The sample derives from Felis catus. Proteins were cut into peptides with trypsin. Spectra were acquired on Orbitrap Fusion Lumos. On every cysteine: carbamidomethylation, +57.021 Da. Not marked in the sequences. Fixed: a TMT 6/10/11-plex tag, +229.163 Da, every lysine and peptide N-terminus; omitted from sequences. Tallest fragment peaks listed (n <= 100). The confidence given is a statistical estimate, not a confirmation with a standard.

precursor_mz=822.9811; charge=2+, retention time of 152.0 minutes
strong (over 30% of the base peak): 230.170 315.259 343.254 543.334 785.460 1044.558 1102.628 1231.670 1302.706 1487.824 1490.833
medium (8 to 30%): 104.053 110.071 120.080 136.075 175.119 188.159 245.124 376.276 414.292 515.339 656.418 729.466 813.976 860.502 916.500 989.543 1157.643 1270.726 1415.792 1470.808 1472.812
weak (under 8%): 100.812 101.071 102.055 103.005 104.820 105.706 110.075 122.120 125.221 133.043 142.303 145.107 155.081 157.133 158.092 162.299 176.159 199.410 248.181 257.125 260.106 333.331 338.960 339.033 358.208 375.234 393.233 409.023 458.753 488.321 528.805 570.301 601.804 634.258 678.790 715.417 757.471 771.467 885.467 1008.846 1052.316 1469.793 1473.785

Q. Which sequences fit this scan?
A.
1. IAELEMQLLLSR - 0.99

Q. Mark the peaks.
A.
101.071	Imm-Q
102.055	Imm-E
104.053	Imm-M
158.092	y1-NH3
175.119	y1
230.170	cleaved tag
245.124	y2-NH3
260.106	internal MQ
315.259	a1
343.254	b1
358.208	y3-NH3
375.234	y3
414.292	b2
488.321	y4
515.339	a3
543.334	b3
656.418	b4
729.466	y6
757.471	a5
785.460	b5
813.976	precursor-H2O(2+)
860.502	y7
916.500	b6
989.543	y8
1044.558	b7
1102.628	y9
1157.643	b8
1231.670	y10
1270.726	b9
1302.706	y11

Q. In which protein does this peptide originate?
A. Cytochrome P450 family 27 subfamily A member 1 (CYP27A1, A0ABI7YWZ8), residues 485 to 496.

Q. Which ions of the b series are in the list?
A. b1, b2, b3, b4, b5, b6, b7, b8 and b9.

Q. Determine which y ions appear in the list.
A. y1, y3, y4, y6, y7, y8, y9, y10 and y11.

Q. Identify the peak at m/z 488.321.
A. The ion observed at m/z 488.321 is y4. It represents the last 4 residues (LLSR), charge 1+.